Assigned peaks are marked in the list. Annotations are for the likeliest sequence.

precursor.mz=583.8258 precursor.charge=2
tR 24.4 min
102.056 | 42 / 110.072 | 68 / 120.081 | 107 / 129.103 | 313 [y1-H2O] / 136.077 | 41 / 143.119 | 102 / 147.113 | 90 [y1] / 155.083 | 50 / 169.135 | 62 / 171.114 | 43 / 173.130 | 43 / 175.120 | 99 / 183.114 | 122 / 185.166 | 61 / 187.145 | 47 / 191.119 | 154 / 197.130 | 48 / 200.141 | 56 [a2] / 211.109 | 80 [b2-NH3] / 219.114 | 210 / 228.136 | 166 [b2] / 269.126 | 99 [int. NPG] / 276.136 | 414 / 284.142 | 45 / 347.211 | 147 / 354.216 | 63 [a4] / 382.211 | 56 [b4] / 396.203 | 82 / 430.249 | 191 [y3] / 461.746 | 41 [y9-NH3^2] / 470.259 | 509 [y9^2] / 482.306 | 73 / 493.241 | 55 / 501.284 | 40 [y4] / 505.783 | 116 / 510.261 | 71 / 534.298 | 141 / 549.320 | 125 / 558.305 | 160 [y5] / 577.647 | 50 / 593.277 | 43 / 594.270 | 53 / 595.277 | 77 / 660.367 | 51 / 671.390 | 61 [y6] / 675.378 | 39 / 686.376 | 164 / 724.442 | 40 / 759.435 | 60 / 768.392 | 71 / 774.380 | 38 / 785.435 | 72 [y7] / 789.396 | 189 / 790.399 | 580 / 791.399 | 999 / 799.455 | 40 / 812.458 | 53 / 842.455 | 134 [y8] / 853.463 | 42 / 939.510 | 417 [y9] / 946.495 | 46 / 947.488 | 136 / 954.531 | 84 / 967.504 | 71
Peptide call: LNPGNIGAPWK
Estimated probability: 99%
Competing matches: none found
PTMs: none
Calculated monoisotopic mass: 1165.6244 Da
Precursor error: +10.8 ppm
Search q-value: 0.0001
Protein's organism: Acididesulfobacillus acetoxydans
Neutral mass: 1165.637 Da
Residues the ladder does not order: L1-N2, P9-W10

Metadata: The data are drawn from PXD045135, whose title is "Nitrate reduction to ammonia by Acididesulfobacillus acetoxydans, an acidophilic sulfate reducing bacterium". Sample from Acididesulfobacillus acetoxydans. The digest was prepared with trypsin. The instrument was Orbitrap Exploris 480, and the fragmentation method was HCD.